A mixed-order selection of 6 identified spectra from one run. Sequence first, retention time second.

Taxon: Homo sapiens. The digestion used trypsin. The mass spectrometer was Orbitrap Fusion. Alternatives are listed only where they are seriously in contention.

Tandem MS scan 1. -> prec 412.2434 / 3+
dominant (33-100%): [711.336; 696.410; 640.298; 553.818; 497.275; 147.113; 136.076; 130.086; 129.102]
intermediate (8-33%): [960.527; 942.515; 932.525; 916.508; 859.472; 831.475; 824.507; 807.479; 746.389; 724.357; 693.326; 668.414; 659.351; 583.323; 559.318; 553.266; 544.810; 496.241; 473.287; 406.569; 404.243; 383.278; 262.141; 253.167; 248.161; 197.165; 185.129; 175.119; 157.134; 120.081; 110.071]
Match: KILRPSEYTK
Confidence in the match: 0.99
Alternatives: none close
Ion assignments: 129.10 (y1-H2O) | 136.08 (immonium Y) | 553.82 (y9++) | 147.11 (y1) | 497.28 (y8++) | 130.09 (y1-NH3) | 248.16 (y2) | 807.48 (b7-NH3) | 724.36 (y6) | 406.57 (parent-NH3+++) | 404.24 (b7-NH3++) | 544.81 (b9++) | 383.28 (int(ILR)) | 824.51 (b7)
Eluted at 47.5 min

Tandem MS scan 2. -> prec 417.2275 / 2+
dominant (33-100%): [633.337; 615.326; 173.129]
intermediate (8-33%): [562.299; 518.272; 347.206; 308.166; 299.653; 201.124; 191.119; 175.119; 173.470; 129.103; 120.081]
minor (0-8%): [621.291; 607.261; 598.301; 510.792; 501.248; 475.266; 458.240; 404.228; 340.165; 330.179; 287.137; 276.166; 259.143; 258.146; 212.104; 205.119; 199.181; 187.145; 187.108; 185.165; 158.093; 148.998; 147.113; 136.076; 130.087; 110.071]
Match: SLASQATR
Confidence in the match: 0.99
Alternatives: none close
Ion assignments: 173.13 (a2) | 633.34 (y6) | 615.33 (y6-H2O) | 562.30 (y5) | 201.12 (b2) | 175.12 (y1) | 308.17 (y6-H2O++) | 347.21 (y3) | 475.27 (y4) | 158.09 (y1-NH3) | 276.17 (y2) | 287.14 (int(ASQ)) | 458.24 (y4-NH3) | 259.14 (y2-NH3) | 330.18 (y3-NH3)
Eluted at 37.7 min

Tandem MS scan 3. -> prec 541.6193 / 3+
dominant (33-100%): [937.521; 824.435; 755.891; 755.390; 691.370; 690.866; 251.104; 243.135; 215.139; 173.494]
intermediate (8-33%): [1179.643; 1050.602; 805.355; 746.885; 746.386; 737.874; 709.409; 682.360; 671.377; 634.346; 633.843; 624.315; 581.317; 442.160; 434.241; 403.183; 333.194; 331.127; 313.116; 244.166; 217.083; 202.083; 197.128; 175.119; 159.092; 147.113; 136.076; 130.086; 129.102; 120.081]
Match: IENSELLDKFTWK
Confidence in the match: 0.99
Alternatives: none close
Ion assignments: 215.14 (a2) | 755.89 (y12++ iso1) | 937.52 (y7) | 824.44 (y6) | 691.37 (y11++ iso1) | 690.87 (y11++) | 243.14 (b2) | 755.39 (y12++) | 147.11 (y1) | 581.32 (y4) | 159.09 (immonium W) | 746.89 (y12-NH3++) | 129.10 (y1-H2O) | 709.41 (y5) | 746.39 (y12-H2O++) | 1050.60 (y8) | 333.19 (y2) | 331.13 (int(ENS)) | 634.35 (y10++ iso1) | 633.84 (y10++) | 120.08 (immonium F) | 202.08 (int(NS)) | 313.12 (int(ENS-H2O)) | 1179.64 (y9) | 682.36 (y11-NH3++) | 130.09 (y1-NH3) | 434.24 (y3) | 217.08 (int(SE))
Eluted at 110.3 min

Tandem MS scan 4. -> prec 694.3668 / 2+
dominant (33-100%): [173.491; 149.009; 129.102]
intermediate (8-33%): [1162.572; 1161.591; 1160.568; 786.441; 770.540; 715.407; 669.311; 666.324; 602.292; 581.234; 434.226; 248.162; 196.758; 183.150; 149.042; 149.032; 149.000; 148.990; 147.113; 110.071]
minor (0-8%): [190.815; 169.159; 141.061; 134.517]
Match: KVC[+58.0055]NVAPIAGETK
Confidence in the match: 0.99
Alternatives: none close
Ion assignments: 129.10 (y1-H2O) | 715.41 (y7) | 786.44 (y8) | 1160.57 (y11) | 434.23 (y4) | 248.16 (y2) | 602.29 (b5) | 147.11 (y1)
Eluted at 58.9 min

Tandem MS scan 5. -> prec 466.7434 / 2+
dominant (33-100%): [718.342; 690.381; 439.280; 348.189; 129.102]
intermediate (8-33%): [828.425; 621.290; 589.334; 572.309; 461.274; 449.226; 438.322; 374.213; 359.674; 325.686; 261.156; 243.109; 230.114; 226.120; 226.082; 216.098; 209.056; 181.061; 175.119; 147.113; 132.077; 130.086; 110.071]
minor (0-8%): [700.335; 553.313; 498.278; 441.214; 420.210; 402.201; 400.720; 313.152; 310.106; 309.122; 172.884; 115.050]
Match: NQTQLSNK
Confidence in the match: 0.99
Alternatives: none close
Ion assignments: 129.10 (y1-H2O) | 690.38 (y6) | 348.19 (y3) | 461.27 (y4) | 226.08 (b2-NH3) | 147.11 (y1) | 243.11 (b2) | 261.16 (y2) | 572.31 (y5-NH3) | 589.33 (y5) | 130.09 (y1-NH3) | 400.72 (y7-H2O++)
Eluted at 26.8 min

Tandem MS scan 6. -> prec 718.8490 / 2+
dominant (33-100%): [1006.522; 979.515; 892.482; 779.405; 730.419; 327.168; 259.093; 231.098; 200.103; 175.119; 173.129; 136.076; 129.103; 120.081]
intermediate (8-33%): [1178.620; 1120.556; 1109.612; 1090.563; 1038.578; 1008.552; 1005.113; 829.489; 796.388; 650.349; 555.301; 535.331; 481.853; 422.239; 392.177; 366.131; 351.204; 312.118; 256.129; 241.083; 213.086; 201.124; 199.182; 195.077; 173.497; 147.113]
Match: EEAQSLEDLAGFK
Confidence in the match: 0.99
Alternatives: none close
Ion assignments: 979.52 (y9) | 120.08 (immonium F) | 173.13 (int(SL-CO)) | 259.09 (b2) | 892.48 (y8) | 231.10 (a2) | 779.41 (y7) | 200.10 (int(AQ)) | 129.10 (y1-H2O) | 241.08 (b2-H2O) | 312.12 (b3-H2O) | 650.35 (y6) | 147.11 (y1) | 351.20 (y3) | 1178.62 (y11) | 201.12 (int(SL)) | 422.24 (y4) | 1090.56 (y10-NH3) | 535.33 (y5)
Eluted at 111.8 min